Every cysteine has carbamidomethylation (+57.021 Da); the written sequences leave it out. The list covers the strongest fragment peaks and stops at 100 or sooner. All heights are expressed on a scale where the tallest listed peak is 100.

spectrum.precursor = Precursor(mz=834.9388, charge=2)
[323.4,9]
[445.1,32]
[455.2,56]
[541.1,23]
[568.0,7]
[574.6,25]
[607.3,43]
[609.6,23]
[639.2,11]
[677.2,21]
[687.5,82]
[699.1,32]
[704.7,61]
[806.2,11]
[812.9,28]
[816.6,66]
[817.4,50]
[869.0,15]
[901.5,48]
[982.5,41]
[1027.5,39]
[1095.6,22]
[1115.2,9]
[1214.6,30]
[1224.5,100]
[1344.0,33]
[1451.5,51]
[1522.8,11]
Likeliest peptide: LMNTNLIFIM(+15.99)VESK
Posterior probability: 90%
Chemical formula: C74H125N17O22S2; Calculated mass: 1667.8627 Da; Mass error: +0.2 ppm; Intensity explained: 18%; Cleavages seen: 4 of 13; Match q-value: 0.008; Precursor neutral mass: 1667.863 Da; Order not shown by the fragments: L1-N5, I7-I9, M10-S13
Fragment matches: 609.6 y5; 687.5 b6; 982.5 y8; 1095.6 y9; 1522.8 b13

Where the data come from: Source organism: Homo sapiens. Experimental condition: strain: MCF-7; material: cells; extract: immunoprecipitate, in-gel trypsin digest. The peptides result from digestion with trypsin. Low-resolution MS/MS; allow 0.5 m/z on fragment masses.